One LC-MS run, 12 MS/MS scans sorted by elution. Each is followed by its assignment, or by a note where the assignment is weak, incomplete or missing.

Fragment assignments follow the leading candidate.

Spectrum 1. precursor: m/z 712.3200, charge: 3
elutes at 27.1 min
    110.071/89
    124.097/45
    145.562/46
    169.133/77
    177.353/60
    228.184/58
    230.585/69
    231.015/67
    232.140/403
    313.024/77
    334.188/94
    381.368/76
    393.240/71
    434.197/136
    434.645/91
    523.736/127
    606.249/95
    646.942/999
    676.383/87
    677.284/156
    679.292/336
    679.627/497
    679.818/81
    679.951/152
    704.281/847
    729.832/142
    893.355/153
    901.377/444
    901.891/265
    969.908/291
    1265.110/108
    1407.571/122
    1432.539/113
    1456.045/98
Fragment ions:
110.071 H immonium
169.133 a2
232.140 y2
334.188 b3
434.197 y4
606.249 y6
646.942 y20(3+)
677.284 y7
679.292 y21(3+)
679.627 y21(3+) iso1
704.281 y15(2+)
729.832 b15(2+)
893.355 y9
901.377 y19(2+)
969.908 y20(2+)
1407.571 y15
Candidates, best first:
* VPHGISHPGSSGESEAGDSDGR, strong
Matched intensity: 74%
Backbone bonds with an ion: 9 of 21
Measured neutral mass: 2133.938 Da

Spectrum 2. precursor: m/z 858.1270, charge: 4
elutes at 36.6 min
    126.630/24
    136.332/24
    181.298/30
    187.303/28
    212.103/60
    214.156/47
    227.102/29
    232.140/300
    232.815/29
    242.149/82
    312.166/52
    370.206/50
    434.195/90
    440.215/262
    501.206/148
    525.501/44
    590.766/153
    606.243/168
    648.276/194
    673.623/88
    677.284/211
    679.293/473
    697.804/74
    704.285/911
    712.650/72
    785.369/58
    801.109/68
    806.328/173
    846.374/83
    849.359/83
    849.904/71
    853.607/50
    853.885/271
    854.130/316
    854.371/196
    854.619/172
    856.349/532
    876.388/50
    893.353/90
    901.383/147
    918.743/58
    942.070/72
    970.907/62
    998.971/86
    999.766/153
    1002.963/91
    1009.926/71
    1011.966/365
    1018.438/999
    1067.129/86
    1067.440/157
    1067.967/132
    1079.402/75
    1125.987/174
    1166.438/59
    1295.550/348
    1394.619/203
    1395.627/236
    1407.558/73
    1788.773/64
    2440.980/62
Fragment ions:
212.103 PN internal
227.102 PE internal
232.140 y2
434.195 y4
440.215 PNLD internal
501.206 b4
590.766 b10(2+)
606.243 y6
648.276 b11(2+)
677.284 y7
679.293 y21(3+)
697.804 b12(2+)
704.285 y15(2+)
806.328 y8
846.374 b24(3+)
853.607 precursor-H2O(4+)
853.885 precursor-NH3(4+)
854.130 precursor-NH3(4+) iso1
856.349 b7
893.353 y9
901.383 y19(2+)
942.070 b27(3+)
1002.963 b18-H2O(2+)
1009.926 y21-NH3(2+)
1011.966 b18(2+)
1018.438 y21(2+)
1067.440 b9
1067.967 y22(2+)
1079.402 y11
1166.438 y12
1295.550 b11
1394.619 b12
1395.627 b12 iso1
1407.558 y15
Candidates, best first:
* NDRDPEEPNLDVPHGISHPGSSGESEAGDSDGR, very strong
Matched intensity: 79%
Backbone bonds with an ion: 16 of 32
Measured neutral mass: 3428.479 Da

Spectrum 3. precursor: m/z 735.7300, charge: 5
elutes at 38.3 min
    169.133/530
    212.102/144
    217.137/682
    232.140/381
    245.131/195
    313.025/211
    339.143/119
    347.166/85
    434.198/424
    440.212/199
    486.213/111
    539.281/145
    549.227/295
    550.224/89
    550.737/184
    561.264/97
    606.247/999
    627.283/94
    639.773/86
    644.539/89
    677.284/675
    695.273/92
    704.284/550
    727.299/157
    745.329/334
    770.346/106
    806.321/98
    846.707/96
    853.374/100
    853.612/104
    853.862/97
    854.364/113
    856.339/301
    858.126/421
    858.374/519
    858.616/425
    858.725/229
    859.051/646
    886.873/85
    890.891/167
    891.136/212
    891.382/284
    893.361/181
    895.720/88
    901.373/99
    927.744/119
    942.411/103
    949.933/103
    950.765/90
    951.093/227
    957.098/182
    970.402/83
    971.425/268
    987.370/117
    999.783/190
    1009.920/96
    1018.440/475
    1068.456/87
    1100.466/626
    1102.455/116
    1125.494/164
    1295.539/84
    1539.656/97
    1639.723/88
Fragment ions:
212.102 PN internal
217.137 a2
232.140 y2
245.131 b2
339.143 y7(2+)
347.166 y3
434.198 y4
440.212 PNLD internal
486.213 b8(2+)
539.281 PNLDV internal
549.227 y5
550.737 b9(2+)
606.247 y6
677.284 y7
695.273 y15-H2O(2+)
704.284 y15(2+)
745.329 b6
770.346 b13(2+)
806.321 y8
858.725 y26(3+)
893.361 y9
901.373 y19(2+)
927.744 b26(3+)
971.425 b8
999.783 b28(3+)
1009.920 y21-NH3(2+)
1018.440 y21(2+)
1100.466 b9
1125.494 y23(2+)
1539.656 b13
Candidates, best first:
* LMNDRDPEEPNLDVPHGISHPGSSGESEAGDSDGR isolated at M+1, strong
Matched intensity: 57%
Backbone bonds with an ion: 17 of 34
Measured neutral mass: 3673.614 Da (M+1 peak)

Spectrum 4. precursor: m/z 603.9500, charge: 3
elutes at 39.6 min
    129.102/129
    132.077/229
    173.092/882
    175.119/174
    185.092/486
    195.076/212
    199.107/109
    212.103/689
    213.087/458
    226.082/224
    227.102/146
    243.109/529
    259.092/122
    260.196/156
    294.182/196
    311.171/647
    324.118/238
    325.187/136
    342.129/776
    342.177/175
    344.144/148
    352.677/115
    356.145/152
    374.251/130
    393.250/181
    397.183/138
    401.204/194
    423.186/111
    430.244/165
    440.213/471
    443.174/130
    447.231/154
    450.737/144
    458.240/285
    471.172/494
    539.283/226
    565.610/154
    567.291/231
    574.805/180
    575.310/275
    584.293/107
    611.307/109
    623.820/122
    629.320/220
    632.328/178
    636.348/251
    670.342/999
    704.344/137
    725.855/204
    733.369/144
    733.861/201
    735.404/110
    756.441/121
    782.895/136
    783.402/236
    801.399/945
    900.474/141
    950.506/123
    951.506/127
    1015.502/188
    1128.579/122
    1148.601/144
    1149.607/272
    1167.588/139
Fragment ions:
173.092 y2
185.092 a2
195.076 b2-H2O
199.107 PE-CO internal
212.103 PN internal
213.087 b2
227.102 PE internal
259.092 EE internal
324.118 b3-H2O
325.187 PNL internal
342.129 b3
352.677 y7(2+)
356.145 PEE internal
397.183 y4
401.204 y8(2+)
440.213 PNLD internal
443.174 a4
450.737 y9(2+)
471.172 b4
539.283 PNLDV internal
565.610 y16(3+)
567.291 y6
670.342 y13(2+)
704.344 y7
725.855 y14-H2O(2+)
801.399 y8
900.474 y9
1015.502 y10
1128.579 y11
Candidates, best first:
* DPEEPNLDVPHGISHPG, very strong
Matched intensity: 58%
Backbone bonds with an ion: 12 of 16
Measured neutral mass: 1808.828 Da

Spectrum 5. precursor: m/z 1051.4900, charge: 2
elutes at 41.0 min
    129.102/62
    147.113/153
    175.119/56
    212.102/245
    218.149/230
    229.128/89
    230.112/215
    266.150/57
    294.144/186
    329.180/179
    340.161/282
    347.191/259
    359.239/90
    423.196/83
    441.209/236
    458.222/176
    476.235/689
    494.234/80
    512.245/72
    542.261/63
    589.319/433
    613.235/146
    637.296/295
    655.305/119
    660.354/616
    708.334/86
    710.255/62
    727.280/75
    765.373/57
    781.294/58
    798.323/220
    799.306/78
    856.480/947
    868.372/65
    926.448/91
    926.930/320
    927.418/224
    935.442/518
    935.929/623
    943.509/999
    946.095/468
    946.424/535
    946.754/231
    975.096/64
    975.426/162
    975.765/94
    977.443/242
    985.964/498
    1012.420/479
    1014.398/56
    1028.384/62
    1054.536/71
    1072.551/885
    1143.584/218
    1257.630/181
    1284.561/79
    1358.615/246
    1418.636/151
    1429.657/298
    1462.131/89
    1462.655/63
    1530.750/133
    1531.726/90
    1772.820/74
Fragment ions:
129.102 y1-H2O
147.113 y1
212.102 PN internal
218.149 y2
230.112 QT internal
329.180 y3-H2O
340.161 PNQ internal
347.191 y3
441.209 TPNQ internal
458.222 y4-H2O
476.235 y4
494.234 b5-H2O
512.245 b5
589.319 y5
660.354 y6
856.480 y8
943.509 y9
1012.420 b10-H2O
1054.536 y10-H2O
1072.551 y10
1143.584 y11
1418.636 y13
Candidates, best first:
* ATPNQTAC[Carbamidomethyl]N[Deamidated]AESPVALEEAK, strong
Matched intensity: 51%
Backbone bonds with an ion: 12 of 19
Measured neutral mass: 2100.965 Da

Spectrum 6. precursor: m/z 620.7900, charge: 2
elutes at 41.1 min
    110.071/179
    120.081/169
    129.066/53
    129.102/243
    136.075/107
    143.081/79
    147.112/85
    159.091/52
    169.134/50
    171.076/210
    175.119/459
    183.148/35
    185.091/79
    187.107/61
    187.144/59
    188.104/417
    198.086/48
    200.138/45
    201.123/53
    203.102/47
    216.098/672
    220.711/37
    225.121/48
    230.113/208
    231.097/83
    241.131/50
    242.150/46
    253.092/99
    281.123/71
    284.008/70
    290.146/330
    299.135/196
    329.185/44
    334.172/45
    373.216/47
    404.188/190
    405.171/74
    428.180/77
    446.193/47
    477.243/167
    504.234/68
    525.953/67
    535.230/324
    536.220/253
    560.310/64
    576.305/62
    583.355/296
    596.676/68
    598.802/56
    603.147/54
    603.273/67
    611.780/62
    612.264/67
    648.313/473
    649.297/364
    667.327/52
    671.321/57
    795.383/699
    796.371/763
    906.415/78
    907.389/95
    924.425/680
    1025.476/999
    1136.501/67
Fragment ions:
120.081 F immonium
175.119 y1
185.091 TT-H2O internal
188.104 a2
198.086 b2-H2O
203.102 TT internal
216.098 b2
231.097 TQ[Deamidated] internal
290.146 y2
299.135 b3-H2O
404.188 y3
428.180 b4-H2O
446.193 b4
504.234 y8-H2O(2+)
535.230 y4
611.780 precursor-H2O(2+)
648.313 y5
795.383 y6
906.415 y7-H2O
924.425 y7
1025.476 y8
Candidates, best first:
* NTTQ[Deamidated]FLMNDR, strong
Matched intensity: 57%
Backbone bonds with an ion: 8 of 9
Measured neutral mass: 1239.565 Da

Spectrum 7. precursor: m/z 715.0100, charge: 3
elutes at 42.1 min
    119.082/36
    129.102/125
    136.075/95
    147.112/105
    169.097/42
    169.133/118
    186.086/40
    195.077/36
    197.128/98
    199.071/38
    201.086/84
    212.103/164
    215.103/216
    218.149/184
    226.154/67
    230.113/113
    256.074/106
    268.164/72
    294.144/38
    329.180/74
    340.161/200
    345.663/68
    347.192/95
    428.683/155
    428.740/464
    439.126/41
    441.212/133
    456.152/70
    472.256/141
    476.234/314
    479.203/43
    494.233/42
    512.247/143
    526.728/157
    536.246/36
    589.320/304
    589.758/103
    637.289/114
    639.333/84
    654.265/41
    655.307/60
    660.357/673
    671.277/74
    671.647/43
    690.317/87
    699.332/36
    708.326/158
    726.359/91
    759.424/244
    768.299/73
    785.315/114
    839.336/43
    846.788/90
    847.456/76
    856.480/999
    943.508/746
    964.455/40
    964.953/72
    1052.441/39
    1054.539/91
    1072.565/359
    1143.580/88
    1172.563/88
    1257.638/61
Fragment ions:
129.102 y1-H2O
147.112 y1
169.133 PV-CO internal
186.086 NA internal
197.128 PV internal
201.086 AE internal
212.103 PN internal
215.103 b2
218.149 y2
230.113 QT internal
268.164 PVA internal
294.144 b3-H2O
329.180 y3-H2O
340.161 PNQ internal
347.192 y3
428.740 y8(2+)
441.212 TPNQ internal
472.256 y9(2+)
476.234 y4
512.247 PNQTA internal
536.246 b5-H2O
589.320 y5
637.289 b6-H2O
639.333 PVALEE internal
655.307 b6
660.357 y6
708.326 b7-H2O
759.424 y7
856.480 y8
943.508 y9
964.953 y18(2+)
1054.539 y10-H2O
1072.565 y10
1143.580 y11
1257.638 y12
Candidates, best first:
* [Acetyl]-ATPNQTAC[Carbamidomethyl]NAESPVALEEAK, strong
Matched intensity: 78%
Backbone bonds with an ion: 14 of 19
Measured neutral mass: 2142.008 Da

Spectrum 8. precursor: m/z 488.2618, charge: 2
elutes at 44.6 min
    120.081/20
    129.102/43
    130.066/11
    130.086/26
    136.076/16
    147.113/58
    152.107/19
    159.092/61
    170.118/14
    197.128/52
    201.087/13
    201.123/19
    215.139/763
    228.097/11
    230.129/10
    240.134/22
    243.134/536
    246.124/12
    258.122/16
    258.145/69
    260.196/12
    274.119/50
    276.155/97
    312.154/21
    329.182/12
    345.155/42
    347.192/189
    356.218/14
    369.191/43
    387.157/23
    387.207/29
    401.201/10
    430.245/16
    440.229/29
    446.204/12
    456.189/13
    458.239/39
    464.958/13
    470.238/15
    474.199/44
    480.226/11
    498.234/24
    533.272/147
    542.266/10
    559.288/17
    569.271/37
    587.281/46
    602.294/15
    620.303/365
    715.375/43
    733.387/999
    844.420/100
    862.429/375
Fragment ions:
129.102 y1-H2O
130.086 y1-NH3
147.113 y1
159.092 W immonium
201.087 AE internal
201.123 LS internal
215.139 a2
230.129 WA-CO internal
243.134 b2
246.124 SW-CO internal
258.122 WA internal
258.145 y2-H2O
274.119 SW internal
276.155 y2
329.182 y3-H2O
345.155 SWA internal
347.192 y3
356.218 b3
458.239 LSWA internal
474.199 SWAE internal
533.272 y4
602.294 y5-H2O
620.303 y5
715.375 y6-H2O
733.387 y6
844.420 y7-H2O
862.429 y7
Candidates, best first:
* LELSWAEK, very strong
Matched intensity: 88%
Backbone bonds with an ion: 7 of 7
Measured neutral mass: 974.509 Da

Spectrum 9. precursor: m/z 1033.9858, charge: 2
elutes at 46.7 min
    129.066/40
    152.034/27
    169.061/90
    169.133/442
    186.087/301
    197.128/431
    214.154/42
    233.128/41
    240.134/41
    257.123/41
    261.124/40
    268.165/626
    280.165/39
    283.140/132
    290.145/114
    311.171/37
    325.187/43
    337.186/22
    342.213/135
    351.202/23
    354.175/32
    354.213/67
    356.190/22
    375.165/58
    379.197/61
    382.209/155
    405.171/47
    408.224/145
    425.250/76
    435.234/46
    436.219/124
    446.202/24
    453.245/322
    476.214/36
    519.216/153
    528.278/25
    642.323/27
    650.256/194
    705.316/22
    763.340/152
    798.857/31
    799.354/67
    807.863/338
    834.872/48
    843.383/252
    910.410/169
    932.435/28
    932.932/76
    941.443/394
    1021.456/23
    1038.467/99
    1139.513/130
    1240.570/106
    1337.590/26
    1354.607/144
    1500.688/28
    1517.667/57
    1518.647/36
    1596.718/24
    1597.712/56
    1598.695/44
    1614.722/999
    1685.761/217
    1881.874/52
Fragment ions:
169.061 b2-NH3
169.133 PV-CO internal
186.087 b2
197.128 PV internal
233.128 PY-CO internal
261.124 PY internal
268.165 PVA internal
283.140 b3
290.145 y2
325.187 QPV internal
354.213 a4
375.165 PYN internal
382.209 b4
405.171 y3
425.250 a5
435.234 b5-H2O
436.219 b5-NH3
446.202 APYN internal
453.245 b5
476.214 PYNT internal
519.216 y4
528.278 PVAPY internal
642.323 PVAPYN internal
650.256 y5
705.316 PYNTTQ internal
763.340 y6
798.857 y13-H2O(2+)
799.354 y13-NH3(2+)
807.863 y13(2+)
834.872 y14-NH3(2+)
843.383 y14(2+)
910.410 y7
932.435 y16-H2O(2+)
932.932 y16-NH3(2+)
941.443 y16(2+)
1038.467 y8
1139.513 y9
1240.570 y10
1337.590 y11-NH3
1354.607 y11
1517.667 y12
1596.718 y13-H2O
1614.722 y13
1685.761 y14
1881.874 y16
Candidates, best first:
* GQPVAPYNTTQFLMNDRD, very strong
Matched intensity: 89%
Backbone bonds with an ion: 15 of 17
Measured neutral mass: 2065.957 Da

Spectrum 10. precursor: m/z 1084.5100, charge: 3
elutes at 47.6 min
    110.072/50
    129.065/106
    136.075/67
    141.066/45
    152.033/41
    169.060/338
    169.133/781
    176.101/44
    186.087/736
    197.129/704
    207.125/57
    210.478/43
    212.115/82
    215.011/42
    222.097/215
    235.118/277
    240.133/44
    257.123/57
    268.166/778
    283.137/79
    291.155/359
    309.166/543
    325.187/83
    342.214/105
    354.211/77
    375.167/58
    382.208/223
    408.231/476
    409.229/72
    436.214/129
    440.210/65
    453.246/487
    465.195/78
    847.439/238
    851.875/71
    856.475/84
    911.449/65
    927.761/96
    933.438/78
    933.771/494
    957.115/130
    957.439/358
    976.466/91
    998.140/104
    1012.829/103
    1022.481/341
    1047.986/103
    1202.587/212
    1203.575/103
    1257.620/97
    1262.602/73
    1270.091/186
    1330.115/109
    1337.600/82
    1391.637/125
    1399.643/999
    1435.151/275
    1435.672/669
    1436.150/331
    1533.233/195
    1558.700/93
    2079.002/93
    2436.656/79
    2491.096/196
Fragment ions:
110.072 H immonium
136.075 Y immonium
169.060 b2-NH3
186.087 b2
268.166 PVA internal
283.137 b3
325.187 QPV internal
375.167 PYN internal
382.208 b4
436.214 b5-NH3
453.246 b5
1047.986 y18(2+)
1203.575 y11
1270.091 y22(2+)
1391.637 y24-NH3(2+)
1435.672 y25(2+)
Candidates, best first:
* GQPVAPYNTTQFLMNDRDPEEPNLDVPHG, strong
Matched intensity: 31%
Backbone bonds with an ion: 7 of 28
Measured neutral mass: 3250.508 Da

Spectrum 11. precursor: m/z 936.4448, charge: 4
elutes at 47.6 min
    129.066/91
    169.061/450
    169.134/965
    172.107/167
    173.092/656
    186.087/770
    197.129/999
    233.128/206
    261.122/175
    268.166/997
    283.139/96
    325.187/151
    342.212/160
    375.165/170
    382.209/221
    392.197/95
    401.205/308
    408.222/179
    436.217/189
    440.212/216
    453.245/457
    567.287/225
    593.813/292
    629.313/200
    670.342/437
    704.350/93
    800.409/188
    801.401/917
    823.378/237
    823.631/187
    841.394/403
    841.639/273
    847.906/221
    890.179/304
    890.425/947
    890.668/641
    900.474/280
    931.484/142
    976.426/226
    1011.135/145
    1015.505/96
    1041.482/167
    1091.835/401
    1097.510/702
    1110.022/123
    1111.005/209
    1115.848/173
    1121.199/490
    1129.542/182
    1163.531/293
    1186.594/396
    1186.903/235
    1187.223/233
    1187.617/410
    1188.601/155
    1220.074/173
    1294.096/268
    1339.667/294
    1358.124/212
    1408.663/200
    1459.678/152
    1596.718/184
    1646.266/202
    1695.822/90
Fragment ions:
169.061 b2-NH3
173.092 y2
186.087 b2
268.166 PVA internal
283.139 b3
325.187 QPV internal
375.165 PYN internal
382.209 b4
392.197 y8-H2O(2+)
401.205 y8(2+)
436.217 b5-NH3
440.212 PNLD internal
453.245 b5
567.287 y6
629.313 PHGISH internal
670.342 y13(2+)
704.350 y7
801.401 y8
847.906 y16(2+)
890.179 y32(4+)
890.425 y32(4+) iso1
890.668 y32(4+) iso2
900.474 y9
1015.505 y10
1097.510 y29(3+)
1121.199 y30(3+)
1163.531 y21(2+)
1220.074 y22(2+)
1339.667 y13
Candidates, best first:
* GQPVAPYNTTQFLMNDRDPEEPNLDVPHGISHPG, strong
Matched intensity: 55%
Backbone bonds with an ion: 14 of 33
Measured neutral mass: 3741.750 Da

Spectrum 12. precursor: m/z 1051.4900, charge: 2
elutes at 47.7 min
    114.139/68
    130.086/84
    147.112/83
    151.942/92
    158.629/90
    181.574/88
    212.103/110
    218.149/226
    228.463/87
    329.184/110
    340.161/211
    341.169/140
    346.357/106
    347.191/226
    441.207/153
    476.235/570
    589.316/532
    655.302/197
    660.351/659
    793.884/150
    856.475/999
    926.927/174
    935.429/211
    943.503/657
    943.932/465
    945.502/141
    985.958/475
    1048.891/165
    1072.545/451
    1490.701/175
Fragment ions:
130.086 y1-NH3
147.112 y1
218.149 y2
329.184 y3-H2O
347.191 y3
476.235 y4
589.316 y5
660.351 y6
856.475 y8
943.503 y9
1072.545 y10
Candidates, best first:
* ATPN[Deamidated]QTAC[Carbamidomethyl]NAESPVALEEAK, weak
* ATPNQ[Deamidated]TAC[Carbamidomethyl]NAESPVALEEAK, very weak
* ATPNQTAC[Carbamidomethyl]N[Deamidated]AESPVALEEAK, very weak
The peaks do not settle the modification site.
Measured neutral mass: 2100.965 Da

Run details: Organism: Homo sapiens. The spectra were recorded with HCD fragmentation.